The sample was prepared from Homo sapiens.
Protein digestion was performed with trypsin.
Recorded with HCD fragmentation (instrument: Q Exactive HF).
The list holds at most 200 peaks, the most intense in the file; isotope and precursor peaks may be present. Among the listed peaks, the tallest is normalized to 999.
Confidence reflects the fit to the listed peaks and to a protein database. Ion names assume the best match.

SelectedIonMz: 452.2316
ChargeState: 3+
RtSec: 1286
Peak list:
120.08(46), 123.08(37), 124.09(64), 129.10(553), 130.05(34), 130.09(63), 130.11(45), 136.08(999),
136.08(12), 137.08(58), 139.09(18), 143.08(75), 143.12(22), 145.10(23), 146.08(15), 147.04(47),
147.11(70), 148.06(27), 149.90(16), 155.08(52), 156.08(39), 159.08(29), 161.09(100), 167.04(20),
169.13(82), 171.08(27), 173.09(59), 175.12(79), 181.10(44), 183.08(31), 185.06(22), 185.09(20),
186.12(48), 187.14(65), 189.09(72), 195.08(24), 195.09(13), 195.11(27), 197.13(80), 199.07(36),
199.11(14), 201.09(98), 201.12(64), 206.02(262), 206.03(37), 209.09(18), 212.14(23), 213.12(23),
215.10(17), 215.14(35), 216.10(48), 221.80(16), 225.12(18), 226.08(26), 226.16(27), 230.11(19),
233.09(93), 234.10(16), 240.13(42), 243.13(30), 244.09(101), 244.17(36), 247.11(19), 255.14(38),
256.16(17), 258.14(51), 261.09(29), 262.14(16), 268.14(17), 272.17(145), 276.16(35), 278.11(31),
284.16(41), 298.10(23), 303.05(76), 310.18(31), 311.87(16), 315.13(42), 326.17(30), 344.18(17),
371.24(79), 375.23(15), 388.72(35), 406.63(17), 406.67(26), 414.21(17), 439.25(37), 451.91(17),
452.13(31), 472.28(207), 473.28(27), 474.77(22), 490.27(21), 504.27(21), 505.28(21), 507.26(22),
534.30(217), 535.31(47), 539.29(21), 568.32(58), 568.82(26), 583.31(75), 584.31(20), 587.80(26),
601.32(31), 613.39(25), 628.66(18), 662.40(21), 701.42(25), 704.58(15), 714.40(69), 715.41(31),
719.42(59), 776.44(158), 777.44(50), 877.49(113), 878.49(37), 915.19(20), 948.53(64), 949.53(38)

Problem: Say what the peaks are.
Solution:
  175.12 y1
  272.17 y2
  371.24 y3
  186.12 y3(2+)
  534.30 y4
  662.40 y5
  719.42 y6
  776.44 y7
  388.72 y7(2+)
  877.49 y8
  439.25 y8(2+)
  948.53 y9
  474.77 y9(2+)
  539.29 y10(2+)
  278.11 b2
  255.14 y2-NH3
  587.80 y11-NH3(2+)
  261.09 b2-NH3
  216.10 internal TGG
  230.11 internal ATG
  315.13 internal NEA
  136.08 Y immonium
  137.08 Y immonium+i
  535.31 y4+i
  777.44 y7+i
  878.49 y8+i
  949.53 y9+i

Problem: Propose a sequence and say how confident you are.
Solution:
1. YNEATGGKYVPR (99%)

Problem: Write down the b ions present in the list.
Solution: b2.

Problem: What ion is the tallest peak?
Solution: m/z 136.08 is identified as Y immonium, representing the immonium ion of tyrosine.

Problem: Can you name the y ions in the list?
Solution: y1, y2, y3, y4, y5, y6, y7, y8, y9 and y10.